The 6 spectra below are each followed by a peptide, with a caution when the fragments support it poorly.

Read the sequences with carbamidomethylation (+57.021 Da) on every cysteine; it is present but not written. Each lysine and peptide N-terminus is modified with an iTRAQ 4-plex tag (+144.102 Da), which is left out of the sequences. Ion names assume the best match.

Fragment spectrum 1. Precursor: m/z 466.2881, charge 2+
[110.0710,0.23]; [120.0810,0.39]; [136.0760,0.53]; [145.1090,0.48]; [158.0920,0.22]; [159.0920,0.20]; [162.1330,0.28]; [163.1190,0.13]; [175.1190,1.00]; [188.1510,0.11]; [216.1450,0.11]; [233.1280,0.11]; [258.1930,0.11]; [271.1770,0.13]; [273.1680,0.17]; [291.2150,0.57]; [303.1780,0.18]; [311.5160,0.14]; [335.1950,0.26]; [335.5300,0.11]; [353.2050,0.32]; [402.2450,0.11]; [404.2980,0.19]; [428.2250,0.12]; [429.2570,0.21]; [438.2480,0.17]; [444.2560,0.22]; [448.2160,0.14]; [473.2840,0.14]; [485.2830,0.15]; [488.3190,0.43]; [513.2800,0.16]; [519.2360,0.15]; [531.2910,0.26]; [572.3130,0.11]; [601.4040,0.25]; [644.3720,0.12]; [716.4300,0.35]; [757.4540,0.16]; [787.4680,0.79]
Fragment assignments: y1 +R (175.12), y4 +SII (488.32), y6 +LD (716.43), b1 +A (216.15), b3 +LD (444.26), b4 +S (531.29), b5 +I (644.37), b6 +I (757.45), y1-NH3 (158.09), y2-NH3 (271.18), b4-H2O (513.28), a1 (188.15), cleaved tag (145.11)
Sequences that fit:
- ALDSIIR (toss-up)
- ALDSILR (long shot)
These differ only by I and L, which have the same mass.

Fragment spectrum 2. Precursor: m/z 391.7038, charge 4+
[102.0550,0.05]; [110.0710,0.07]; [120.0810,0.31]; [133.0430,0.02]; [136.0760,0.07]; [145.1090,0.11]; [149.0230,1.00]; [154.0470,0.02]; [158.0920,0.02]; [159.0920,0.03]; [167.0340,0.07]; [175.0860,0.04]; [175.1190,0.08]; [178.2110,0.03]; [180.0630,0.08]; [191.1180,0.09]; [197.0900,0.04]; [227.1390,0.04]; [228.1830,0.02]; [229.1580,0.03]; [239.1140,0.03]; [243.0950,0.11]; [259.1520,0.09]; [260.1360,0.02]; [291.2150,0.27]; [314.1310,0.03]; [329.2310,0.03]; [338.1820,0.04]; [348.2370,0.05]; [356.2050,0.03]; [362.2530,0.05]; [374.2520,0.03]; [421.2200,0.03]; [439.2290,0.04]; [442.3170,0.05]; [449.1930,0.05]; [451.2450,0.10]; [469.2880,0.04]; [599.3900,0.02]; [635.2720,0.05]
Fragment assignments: none
Sequences that fit: none found

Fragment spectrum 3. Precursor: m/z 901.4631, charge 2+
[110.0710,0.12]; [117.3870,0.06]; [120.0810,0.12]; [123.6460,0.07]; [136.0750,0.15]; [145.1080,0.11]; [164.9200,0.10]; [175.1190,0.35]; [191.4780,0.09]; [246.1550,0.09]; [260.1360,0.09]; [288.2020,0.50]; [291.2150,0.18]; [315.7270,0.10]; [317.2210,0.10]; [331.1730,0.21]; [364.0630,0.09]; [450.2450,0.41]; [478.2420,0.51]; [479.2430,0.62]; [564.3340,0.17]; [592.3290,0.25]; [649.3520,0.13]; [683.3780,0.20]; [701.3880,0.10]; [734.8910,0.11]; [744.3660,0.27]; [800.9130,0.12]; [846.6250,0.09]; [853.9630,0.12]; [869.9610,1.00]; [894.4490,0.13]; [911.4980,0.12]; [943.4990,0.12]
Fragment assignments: none
Sequences that fit: unidentified

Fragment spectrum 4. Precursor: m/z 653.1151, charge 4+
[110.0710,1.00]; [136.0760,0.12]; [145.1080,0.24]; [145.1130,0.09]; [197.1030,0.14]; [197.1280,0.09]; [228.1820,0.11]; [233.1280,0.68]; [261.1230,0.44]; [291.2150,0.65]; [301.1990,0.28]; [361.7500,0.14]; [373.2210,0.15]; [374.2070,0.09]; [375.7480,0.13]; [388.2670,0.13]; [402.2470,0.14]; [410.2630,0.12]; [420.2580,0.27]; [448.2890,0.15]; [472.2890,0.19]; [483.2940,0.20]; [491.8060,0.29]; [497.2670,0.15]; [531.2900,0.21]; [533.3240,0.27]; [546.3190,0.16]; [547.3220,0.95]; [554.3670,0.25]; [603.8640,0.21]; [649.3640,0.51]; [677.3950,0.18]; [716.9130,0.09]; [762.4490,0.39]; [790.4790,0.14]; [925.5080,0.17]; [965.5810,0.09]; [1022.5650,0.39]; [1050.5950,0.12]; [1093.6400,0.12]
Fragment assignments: none
Sequences that fit: no confident match

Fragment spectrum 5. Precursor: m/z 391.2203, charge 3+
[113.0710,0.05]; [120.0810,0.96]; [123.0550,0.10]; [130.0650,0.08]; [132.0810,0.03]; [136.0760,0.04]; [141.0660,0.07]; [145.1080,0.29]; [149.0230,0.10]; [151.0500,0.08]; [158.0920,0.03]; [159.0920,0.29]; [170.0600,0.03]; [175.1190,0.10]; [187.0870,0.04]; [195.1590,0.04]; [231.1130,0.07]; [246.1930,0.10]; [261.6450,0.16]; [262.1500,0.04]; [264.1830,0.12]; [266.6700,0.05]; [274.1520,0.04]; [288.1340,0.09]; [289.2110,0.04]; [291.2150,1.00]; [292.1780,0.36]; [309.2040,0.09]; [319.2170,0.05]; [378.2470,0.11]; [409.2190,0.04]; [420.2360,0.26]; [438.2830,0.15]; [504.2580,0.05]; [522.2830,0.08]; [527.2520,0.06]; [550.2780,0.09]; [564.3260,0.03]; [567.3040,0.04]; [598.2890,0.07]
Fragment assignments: none
Sequences that fit: no confident match

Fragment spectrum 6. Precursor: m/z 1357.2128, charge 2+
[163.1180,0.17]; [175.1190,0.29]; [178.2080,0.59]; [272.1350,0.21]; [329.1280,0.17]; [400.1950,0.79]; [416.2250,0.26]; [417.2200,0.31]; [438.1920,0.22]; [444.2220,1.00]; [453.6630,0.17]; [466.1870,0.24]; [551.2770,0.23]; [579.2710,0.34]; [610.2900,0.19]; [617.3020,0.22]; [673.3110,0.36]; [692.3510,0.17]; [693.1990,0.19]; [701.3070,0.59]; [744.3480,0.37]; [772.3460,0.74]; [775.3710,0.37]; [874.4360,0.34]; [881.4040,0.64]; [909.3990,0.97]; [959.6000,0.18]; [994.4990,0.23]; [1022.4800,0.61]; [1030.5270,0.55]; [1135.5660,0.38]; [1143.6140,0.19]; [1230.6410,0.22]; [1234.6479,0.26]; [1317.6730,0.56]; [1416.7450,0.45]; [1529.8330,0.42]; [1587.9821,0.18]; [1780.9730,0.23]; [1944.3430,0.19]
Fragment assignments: y1 +R (175.12), b6 (775.37), b7 +V (874.44), b10 +SLR (1230.64), b12 +DA (1416.75), b13 +L (1529.83)
Sequences that fit:
- ISSDMPVSLRDALVFM[+15.9949]ELARFR (toss-up)

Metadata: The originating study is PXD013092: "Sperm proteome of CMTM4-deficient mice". Sample origin: Mus musculus. Recorded for this sample: material: sperm; itraq mix: Cmtm4 knockout and wild type. Proteins were subjected to digestion with trypsin. Measured on Q Exactive.